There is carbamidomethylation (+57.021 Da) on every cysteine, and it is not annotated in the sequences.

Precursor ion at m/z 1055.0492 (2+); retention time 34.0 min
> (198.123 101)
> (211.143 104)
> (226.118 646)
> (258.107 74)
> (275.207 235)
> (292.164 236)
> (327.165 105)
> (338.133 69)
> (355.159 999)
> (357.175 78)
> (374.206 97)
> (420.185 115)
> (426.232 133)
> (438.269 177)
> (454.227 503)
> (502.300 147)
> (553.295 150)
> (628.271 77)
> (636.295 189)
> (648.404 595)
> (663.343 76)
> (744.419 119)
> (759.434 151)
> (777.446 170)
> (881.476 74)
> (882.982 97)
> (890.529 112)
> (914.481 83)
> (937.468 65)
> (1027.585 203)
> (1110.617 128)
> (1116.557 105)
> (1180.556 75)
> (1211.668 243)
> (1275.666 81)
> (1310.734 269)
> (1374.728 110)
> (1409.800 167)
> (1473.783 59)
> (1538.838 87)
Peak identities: 275.207 -> y2 +KK, 438.269 -> y3 +Y, 648.404 -> y5 +PL, 777.446 -> y6 +E, 890.529 -> y7 +I, 1027.585 -> y8 +H, 1275.666 -> y10 +TM(+15.99), 1374.728 -> y11 +V, 914.481 -> y15++, 636.295 -> b6, 759.434 -> y6-H2O, 1110.617 -> y9-CH4SO, 1211.668 -> y10-CH4SO, 1310.734 -> y11-CH4SO, 1409.800 -> y12-CH4SO, 355.159 -> internal-PQE, 357.175 -> internal-QEV, 374.206 -> internal-PLY, 454.227 -> internal-VPQE, 502.300 -> internal-PLYK, 553.295 -> internal-PQEVV
Possible identities: {"(-17.03)-QAVPQEVVTM(+15.99)HIEPLYKK": "very high"}
PTMs: cyclisation to pyroglutamate on the N-terminus and oxidation on M10; Matched intensity: 67%; Protein: PAS/PAC sensor protein (Fjoh_2525, A5FGW8); Observed mass: 2108.084 Da; Residues whose order the peaks leave open: Q1-V3, P4-E6, T9-M10, P14-L15

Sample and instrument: The material is from Flavobacterium johnsoniae UW101. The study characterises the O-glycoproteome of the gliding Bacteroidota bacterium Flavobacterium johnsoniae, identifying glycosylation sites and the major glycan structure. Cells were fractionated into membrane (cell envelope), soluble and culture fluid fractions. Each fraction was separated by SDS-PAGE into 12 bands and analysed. The sample: strain: UW101; material: soluble fraction; extract: SDS-PAGE gel bands, trypsin digest. The peptides result from digestion with trypsin. Data were collected on Orbitrap Fusion Lumos.